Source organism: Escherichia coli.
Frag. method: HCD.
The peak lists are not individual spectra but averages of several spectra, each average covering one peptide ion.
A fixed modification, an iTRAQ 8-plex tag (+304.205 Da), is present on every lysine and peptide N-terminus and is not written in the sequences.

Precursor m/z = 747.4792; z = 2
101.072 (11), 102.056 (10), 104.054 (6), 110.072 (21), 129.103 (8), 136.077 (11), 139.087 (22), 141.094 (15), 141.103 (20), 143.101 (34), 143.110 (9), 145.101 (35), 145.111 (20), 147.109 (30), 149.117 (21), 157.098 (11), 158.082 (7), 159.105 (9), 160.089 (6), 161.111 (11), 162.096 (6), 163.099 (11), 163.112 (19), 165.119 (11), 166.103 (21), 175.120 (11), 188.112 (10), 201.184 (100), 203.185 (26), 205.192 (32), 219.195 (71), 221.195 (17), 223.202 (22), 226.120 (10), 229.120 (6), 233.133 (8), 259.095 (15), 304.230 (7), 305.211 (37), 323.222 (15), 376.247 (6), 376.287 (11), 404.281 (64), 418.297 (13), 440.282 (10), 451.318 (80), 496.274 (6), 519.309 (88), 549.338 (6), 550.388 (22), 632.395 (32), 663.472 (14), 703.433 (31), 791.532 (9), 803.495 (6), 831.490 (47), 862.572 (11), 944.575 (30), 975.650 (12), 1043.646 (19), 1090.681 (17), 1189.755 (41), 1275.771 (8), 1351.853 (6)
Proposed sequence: VDLAQLVK [0.99]
PTMs: only the fixed ones
Elemental formula: C54[13C]14H120N16[15N]2O18
Calculated mass: 1492.9438 Da
Cleavages seen: 7 of 7
From protein: Biosynthetic arginine decarboxylase (speA, P21170)
Organism: Escherichia coli
Order not shown by the fragments: none
Marked peaks:
- y1, 451.318
- y2, 550.388
- y3, 663.472
- y4, 791.532
- y5, 862.572
- y6, 975.650
- y7, 1090.681
- b1, 404.281
- b2, 519.309
- b3, 632.395
- b4, 703.433
- b5, 831.490
- b6, 944.575
- b7, 1043.646
- a1, 376.287
- a5, 803.495
- Imm-Q, 101.072
- whole tag, 305.211